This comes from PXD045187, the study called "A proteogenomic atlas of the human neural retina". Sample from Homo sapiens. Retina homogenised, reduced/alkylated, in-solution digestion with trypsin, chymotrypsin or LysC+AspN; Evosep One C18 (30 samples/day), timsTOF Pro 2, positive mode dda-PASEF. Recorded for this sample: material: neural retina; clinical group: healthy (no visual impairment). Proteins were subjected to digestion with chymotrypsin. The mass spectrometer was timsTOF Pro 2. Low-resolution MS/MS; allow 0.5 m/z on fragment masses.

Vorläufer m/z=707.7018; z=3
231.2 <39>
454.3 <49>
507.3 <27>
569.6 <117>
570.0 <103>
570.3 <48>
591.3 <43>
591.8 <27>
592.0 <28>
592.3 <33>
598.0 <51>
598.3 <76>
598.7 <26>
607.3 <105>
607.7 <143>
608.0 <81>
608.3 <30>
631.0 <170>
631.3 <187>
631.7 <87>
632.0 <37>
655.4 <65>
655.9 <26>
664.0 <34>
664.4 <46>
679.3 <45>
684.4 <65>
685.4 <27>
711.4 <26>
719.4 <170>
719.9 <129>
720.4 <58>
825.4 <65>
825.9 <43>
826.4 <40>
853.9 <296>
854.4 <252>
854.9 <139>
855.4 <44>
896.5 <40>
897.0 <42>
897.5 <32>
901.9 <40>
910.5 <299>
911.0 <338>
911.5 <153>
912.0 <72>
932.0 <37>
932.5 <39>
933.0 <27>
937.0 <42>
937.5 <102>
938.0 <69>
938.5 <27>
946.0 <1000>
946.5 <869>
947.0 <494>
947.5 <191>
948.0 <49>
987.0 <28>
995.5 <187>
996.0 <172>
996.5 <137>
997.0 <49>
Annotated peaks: y2 231.2 | y7 684.4 | b4 507.3 | b6 679.3 | b11 2+ 591.3 | b12 2+ 655.4 | b13 2+ 719.4 | b15 2+ 825.4 | b16 2+ 853.9 | b16 3+ 569.6 | b17 2+ 910.5 | b17 3+ 607.7 | b18 2+ 946.0 | b18 3+ 631.3 | y5-H2O 454.3 | b18-NH3 2+ or b18-H2O 2+ 937.5 | y7 isotope 685.4
Proposed sequence: NTKYGDFGKAVQQPDGLAVL
Match probability: 99%
Mass error: -3.1 ppm
Intensity explained: 36%
Cleavages seen: 9 of 19
Source protein: Carbonic anhydrase 2 (CA2, P00918)
Position in protein: 124-143
Taxon: Homo sapiens
Observed mass: 2120.084 Da